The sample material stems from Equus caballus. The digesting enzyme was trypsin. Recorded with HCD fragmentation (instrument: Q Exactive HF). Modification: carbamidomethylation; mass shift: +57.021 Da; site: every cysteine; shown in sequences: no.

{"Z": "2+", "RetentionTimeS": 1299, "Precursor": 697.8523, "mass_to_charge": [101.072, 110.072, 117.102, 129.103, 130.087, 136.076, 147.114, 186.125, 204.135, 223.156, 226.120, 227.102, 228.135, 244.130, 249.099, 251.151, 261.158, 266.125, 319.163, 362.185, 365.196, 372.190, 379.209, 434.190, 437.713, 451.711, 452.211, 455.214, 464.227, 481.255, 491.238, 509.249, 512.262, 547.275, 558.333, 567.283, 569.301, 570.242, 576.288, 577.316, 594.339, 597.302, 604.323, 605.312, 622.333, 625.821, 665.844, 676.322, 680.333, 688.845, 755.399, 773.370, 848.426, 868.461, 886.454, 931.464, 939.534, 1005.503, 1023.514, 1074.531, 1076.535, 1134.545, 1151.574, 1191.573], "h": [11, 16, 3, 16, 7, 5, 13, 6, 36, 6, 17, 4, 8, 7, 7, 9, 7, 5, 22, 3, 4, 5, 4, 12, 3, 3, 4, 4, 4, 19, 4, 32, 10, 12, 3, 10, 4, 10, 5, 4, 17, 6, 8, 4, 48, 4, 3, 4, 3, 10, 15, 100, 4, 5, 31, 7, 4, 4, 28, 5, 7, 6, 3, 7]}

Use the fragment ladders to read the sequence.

Neutral mass 1393.690 Da (precursor m/z 697.8523, 2+).

The y ions, taken from the C-terminus, build up from water plus a proton (19.018):
y1 147.114: +128.096 = K
y2 204.135: +57.021 = G
y3 319.163: +115.028 = D
y4 434.190: +115.027 = D
y5 547.275: +113.085 = L/I
y6 676.322: +129.047 = E
y7 773.370: +97.048 = P
y8 886.454: +113.084 = L/I
y9 1023.514: +137.060 = H
y10 1151.574: +128.060 = Q
Intact peptide (MH+) less the final y ion: 243.12 = a gap (could be D + K, or R + S, in either order)

From the N-terminus, the b series, with one proton (1.007) as its origin:
b(n) 244.130: +243.123 = a gap (could be D + K, or R + S, in either order)
b(n) 372.190: +128.060 = Q
b(n) 509.249: +137.059 = H
b(n) 622.333: +113.084 = L/I
b(n) 848.426: +226.093 = a gap (could be E + P, in either order)
b(n) 1076.535: +228.109 = a gap (could be D + L/I, or E + V, or M + P, in either order)
b(n) 1191.573: +115.038 = D
Difference between MH+ less water and the last b ion: 185.11 = a gap (could be G + K, in either order)

Together the steps give [gap 243.123]QHLPELDDGK, with each open stretch written as its mass. L = Leu or Ile.

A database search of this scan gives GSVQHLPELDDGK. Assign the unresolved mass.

Gap 243.123 -> GSV (243.122)
Whole peptide: calculated 1393.684 Da, measured 1393.690.

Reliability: 99%
What each peak is:
* 101.072 = immonium Q
* 110.072 = immonium H
* 129.103 = y1-H2O
* 130.087 = y1-NH3
* 147.114 = y1
* 186.125 = y2-H2O
* 204.135 = y2
* 223.156 = int HL-CO
* 226.120 = b3-H2O
* 227.102 = int PE
* 228.135 = int VQ
* 244.130 = b3
* 251.151 = int HL
* 266.125 = int QH
* 319.163 = y3
* 365.196 = int VQH
* 372.190 = b4
* 379.209 = int QHL
* 434.190 = y4
* 455.214 = int PELD
* 481.255 = a5
* 491.238 = b5-H2O
* 509.249 = b5
* 512.262 = y9++
* 547.275 = y5
* 567.283 = y10-H2O++
* 570.242 = int PELDD
* 576.288 = y10++
* 594.339 = a6
* 604.323 = b6-H2O
* 605.312 = b6-NH3
* 622.333 = b6
* 625.821 = y11++
* 676.322 = y6
* 688.845 = prec-H2O++
* 773.370 = y7
* 848.426 = b8
* 886.454 = y8
* 1005.503 = y9-H2O
* 1023.514 = y9
* 1076.535 = b10
* 1134.545 = y10-NH3
* 1151.574 = y10
* 1191.573 = b11